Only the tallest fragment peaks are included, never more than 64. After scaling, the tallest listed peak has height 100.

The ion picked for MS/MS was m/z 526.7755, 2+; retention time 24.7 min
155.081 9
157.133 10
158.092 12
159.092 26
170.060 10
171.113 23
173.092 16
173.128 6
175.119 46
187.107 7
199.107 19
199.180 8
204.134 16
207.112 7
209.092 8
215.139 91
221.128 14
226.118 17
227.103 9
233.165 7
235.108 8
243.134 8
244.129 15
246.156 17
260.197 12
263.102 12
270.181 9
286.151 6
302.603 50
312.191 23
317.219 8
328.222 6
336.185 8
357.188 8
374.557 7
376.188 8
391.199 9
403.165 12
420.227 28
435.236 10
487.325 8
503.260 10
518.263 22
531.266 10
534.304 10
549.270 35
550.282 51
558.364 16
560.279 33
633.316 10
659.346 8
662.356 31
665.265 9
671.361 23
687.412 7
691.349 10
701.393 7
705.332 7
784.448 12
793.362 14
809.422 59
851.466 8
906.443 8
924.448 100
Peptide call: KDFIEC(+57.02)LK
Estimated confidence: high, 99%
Not ruled out: -
Modifications: carbamidomethylation on C6; Calculated mass: 1051.5372 Da; Cleavages seen: 7 of 7; Residues the ladder does not order: none
Fragment annotation:
m/z 226.118: b2-H2O
m/z 227.103: b2-NH3
m/z 244.129: b2
m/z 260.197: y2
m/z 376.188: internal-DFI
m/z 391.199: b3
m/z 403.165: internal-IEC(+57.02)
m/z 420.227: y3
m/z 518.263: prec-NH3++
m/z 549.270: y4
m/z 662.356: y5
m/z 809.422: y6
m/z 906.443: b7
m/z 924.448: y7

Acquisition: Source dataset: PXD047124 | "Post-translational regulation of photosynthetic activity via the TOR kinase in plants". The sample was sourced from Nicotiana benthamiana. Sample details: material: leaf; treatment: biotin labelling; time: 2 h; extract: streptavidin enrichment of biotinylated proteins. Digested with trypsin. Mass spectrometer Q Exactive, fragmentation HCD.